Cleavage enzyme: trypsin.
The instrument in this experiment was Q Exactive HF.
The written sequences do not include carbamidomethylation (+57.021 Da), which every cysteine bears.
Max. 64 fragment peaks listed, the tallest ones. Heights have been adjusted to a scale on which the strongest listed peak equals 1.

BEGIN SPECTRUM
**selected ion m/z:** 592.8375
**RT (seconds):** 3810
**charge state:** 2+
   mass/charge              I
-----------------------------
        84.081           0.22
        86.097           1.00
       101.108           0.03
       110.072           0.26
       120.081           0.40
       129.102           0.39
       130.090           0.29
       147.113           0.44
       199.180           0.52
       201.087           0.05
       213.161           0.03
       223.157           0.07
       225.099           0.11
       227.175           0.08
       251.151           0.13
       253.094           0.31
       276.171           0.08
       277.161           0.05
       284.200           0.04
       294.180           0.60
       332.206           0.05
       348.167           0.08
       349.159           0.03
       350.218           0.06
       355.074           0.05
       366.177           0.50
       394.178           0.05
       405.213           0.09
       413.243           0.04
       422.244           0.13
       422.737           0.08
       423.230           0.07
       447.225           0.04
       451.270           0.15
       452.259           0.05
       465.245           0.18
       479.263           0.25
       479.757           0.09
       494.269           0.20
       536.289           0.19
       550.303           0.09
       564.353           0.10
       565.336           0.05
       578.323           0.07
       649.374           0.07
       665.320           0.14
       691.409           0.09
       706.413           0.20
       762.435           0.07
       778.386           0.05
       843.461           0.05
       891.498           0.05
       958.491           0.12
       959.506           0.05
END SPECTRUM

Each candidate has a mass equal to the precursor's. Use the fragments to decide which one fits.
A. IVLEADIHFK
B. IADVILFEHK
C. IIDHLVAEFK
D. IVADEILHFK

IIDHLVAEFK, candidate C. Counting the matched b and y ions gives 5 for A, 2 for B, 14 for C and 6 for D.

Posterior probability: 99%
Peak assignments: 86.097 imm. L/I | 294.180 y2+ | 199.180 a2+ | 366.177 IDH internal | 147.113 y1+ | 120.081 imm. F | 129.102 y1-H2O+ | 253.094 DH internal | 110.072 imm. H | 479.263 b4+ | 84.081 imm. K-NH3 | 494.269 y4+ | 706.413 y6+ | 536.289 y9++ | 465.245 DHLV internal | 251.151 HL internal | 422.244 y7++ | 958.491 y8+ | 225.099 DH-CO internal | 691.409 b6+ | 479.757 y8++ | 405.213 y3-H2O+ | 276.171 y2-H2O+ | 227.175 b2+ | 223.157 HL-CO internal | 423.230 y3+ | 350.218 HLV internal | 201.087 AE internal | 891.498 b8+ | 843.461 y7+ | 447.225 VAEF internal | 213.161 LV internal | 101.108 imm. K